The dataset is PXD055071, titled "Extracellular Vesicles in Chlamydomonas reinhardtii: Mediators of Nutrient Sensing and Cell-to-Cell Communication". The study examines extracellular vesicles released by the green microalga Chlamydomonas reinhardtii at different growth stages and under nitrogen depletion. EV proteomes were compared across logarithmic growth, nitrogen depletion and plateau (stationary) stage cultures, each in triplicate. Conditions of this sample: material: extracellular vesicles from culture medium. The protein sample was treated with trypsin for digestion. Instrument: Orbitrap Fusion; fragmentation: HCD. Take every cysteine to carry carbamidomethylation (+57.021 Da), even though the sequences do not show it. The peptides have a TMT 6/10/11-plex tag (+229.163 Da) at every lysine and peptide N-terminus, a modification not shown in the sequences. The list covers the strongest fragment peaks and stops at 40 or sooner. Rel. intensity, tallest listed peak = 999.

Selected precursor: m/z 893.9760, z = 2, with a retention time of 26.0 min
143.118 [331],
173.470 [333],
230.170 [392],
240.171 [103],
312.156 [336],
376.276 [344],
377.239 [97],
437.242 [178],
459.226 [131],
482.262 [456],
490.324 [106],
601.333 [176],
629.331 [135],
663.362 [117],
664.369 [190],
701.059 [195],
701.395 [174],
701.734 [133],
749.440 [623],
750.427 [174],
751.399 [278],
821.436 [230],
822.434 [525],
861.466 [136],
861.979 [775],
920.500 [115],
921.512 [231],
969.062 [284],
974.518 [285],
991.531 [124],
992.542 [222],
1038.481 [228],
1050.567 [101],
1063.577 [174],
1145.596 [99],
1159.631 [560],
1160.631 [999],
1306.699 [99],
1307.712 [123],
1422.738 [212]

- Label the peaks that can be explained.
  - parent-CH4SO^2, 861.979
- y4, 749.440
- b5, 822.434
- whole tag, 230.170
- y1, 376.276
- b7-CH4SO, 974.518
- b2, 490.324
- b1, 377.239

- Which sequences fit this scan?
  FLANM[+15.9949]TDPEFK, high, 98%